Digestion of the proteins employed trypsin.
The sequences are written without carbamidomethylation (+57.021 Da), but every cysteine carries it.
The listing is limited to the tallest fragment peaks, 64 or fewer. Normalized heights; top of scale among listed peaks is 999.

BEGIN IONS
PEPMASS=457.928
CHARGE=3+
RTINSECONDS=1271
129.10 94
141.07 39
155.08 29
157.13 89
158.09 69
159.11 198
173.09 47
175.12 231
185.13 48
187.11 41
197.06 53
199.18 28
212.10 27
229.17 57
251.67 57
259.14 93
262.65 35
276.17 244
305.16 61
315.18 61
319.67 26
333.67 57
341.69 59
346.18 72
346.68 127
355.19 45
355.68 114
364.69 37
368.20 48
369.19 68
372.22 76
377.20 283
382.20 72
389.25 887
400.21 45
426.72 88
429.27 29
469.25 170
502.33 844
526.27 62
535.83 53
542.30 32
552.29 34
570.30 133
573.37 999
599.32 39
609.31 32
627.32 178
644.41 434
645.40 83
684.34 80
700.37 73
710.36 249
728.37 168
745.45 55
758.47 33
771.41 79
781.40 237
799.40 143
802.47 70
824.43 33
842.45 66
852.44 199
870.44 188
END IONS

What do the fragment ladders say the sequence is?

Precursor: m/z 457.928; charge: 3+; neutral mass: 1370.762 Da.

y series read C-terminus first; origin at water plus a proton (19.018):
y1 175.12: +156.10 = R
y2 276.17: +101.05 = T
y3 389.25: +113.08 = L/I
y4 502.33: +113.08 = L/I
y5 573.37: +71.04 = A
y6 644.41: +71.04 = A
y7 745.45: +101.04 = T
y8 802.47: +57.02 = G
Beyond the last y ion, up to the whole peptide (MH+): 569.30 = a stretch of undetermined residues

b-ion series, N-terminus onward, starting at 1.007 (a proton):
b? 315.18: +314.17 = a gap, perhaps K + W
b? 469.25: +154.07 = a gap, perhaps G + P
b? 570.30: +101.05 = T
b? 627.32: +57.02 = G
b? 728.37: +101.05 = T
b? 799.40: +71.03 = A
b? 870.44: +71.04 = A

Sequence with mass gaps: <314.17><154.07>TGTAALLTR. L = Leu or Ile.

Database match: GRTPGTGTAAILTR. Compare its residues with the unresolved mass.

The gap of 314.17 is GRT, calculated 314.170.
The gap of 154.07 is PG, calculated 154.074.
The peptide's calculated mass is 1370.763 Da.

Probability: 99%
Assigned peaks: 175.12 = y1 | 276.17 = y2 | 389.25 = y3 | 502.33 = y4 | 251.67 = y4++ | 573.37 = y5 | 644.41 = y6 | 745.45 = y7 | 802.47 = y8 | 315.18 = b3 | 158.09 = b3++ | 469.25 = b5 | 570.30 = b6 | 627.32 = b7 | 728.37 = b8 | 364.69 = b8++ | 799.40 = b9 | 400.21 = b9++ | 870.44 = b10 | 259.14 = y2-NH3 | 372.22 = y3-NH3 | 552.29 = b6-H2O | 609.31 = b7-H2O | 305.16 = b7-H2O++ | 710.36 = b8-H2O | 355.68 = b8-H2O++ | 781.40 = b9-H2O | 852.44 = b10-H2O | 426.72 = b10-H2O++ | 542.30 = a6 | 599.32 = a7 | 700.37 = a8 | 771.41 = a9 | 842.45 = a10 | 155.08 = internal PG | 157.13 = internal AI-CO | 173.09 = internal TA | 185.13 = internal AI